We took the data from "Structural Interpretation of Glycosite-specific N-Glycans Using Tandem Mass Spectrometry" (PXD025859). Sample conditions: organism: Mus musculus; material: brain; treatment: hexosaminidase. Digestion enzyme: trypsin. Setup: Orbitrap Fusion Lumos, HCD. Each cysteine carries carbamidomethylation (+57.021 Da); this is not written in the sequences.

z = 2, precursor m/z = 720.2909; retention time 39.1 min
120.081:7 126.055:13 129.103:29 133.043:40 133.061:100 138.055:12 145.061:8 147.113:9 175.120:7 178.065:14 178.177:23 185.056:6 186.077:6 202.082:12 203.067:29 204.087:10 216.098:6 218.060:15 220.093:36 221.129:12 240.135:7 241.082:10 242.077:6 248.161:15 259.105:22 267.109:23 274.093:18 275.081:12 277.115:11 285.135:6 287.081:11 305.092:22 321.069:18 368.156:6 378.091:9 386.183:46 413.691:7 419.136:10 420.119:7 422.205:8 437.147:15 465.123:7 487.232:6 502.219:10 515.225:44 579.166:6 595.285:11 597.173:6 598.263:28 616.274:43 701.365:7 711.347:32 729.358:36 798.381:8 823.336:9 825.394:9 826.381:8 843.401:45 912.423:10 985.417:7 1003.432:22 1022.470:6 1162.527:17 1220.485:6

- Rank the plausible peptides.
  {"TFHETLNCCGSN": "99%"}

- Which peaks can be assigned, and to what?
  y1 133.061; b3 386.183; b7 843.401; b4 515.225; b5 616.274; immonium C(cam) 133.043; b6 729.358; y2 220.093; b6-H2O 711.347; y2-NH3 203.067; b5-H2O 598.263; int(HE) 267.109; int(CGS) 305.092; b8 1003.432; y3-H2O 259.105; int(CC) 321.069; int(CG) 218.060; y4 437.147; y2-H2O 202.082; a2 221.129; int(NC) 275.081; int(CGS-H2O) 287.081; y3 277.115; b8 2+ 502.219; y4-H2O 419.136; b7-H2O 825.394; int(CCG) 378.091; b7-NH3 826.381; b7 2+ 422.205; int(GS) 145.061; a6 701.365; int(CCGS) 465.123; immonium F 120.081; b8-H2O 985.417; b7-NH3 2+ 413.691; y4-NH3 420.119; y5-H2O 579.166; int(FH) 285.135; b10 1220.485; a4 487.232; y5 597.173; int(HET) 368.156